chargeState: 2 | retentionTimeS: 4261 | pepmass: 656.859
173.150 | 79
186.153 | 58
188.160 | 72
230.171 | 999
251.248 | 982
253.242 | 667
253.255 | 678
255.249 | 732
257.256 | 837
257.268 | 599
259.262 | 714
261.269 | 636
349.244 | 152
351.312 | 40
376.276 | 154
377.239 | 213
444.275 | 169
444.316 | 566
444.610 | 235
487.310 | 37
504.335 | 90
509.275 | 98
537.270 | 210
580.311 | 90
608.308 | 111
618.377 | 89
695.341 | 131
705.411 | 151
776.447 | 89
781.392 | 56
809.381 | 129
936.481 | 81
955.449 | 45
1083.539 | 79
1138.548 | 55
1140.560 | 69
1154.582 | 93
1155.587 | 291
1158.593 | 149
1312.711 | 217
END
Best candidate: [TMT6plex]-FC[Carbamidomethyl]ASNQK[TMT6plex] - very strong, 99%
PTMs: a TMT 6/10/11-plex tag on the N-terminus, carbamidomethylation on C2 and a TMT 6/10/11-plex tag on K7
Cleavages seen: 6 of 6
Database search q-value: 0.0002
Precursor neutral mass: 1311.703 Da
Stretches of unproven order: none
Peak labels:
m/z 376.276: y1+
m/z 504.335: y2+
m/z 618.377: y3+
m/z 705.411: y4+
m/z 776.447: y5+
m/z 936.481: y6+
m/z 377.239: b1+
m/z 537.270: b2+
m/z 608.308: b3+
m/z 695.341: b4+
m/z 809.381: b5+
m/z 487.310: y2-NH3+
m/z 349.244: a1+
m/z 509.275: a2+
m/z 580.311: a3+
m/z 781.392: a5+
m/z 1312.711: precursor+
m/z 230.171: tag ion

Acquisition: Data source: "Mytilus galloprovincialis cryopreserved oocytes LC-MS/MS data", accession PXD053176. Derived from Mytilus galloprovincialis. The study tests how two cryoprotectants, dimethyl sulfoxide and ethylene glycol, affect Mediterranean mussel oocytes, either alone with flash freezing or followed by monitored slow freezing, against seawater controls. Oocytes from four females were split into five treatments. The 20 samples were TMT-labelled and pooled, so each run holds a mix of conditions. The proteins underwent trypsin digestion. The data come from LTQ Orbitrap Elite.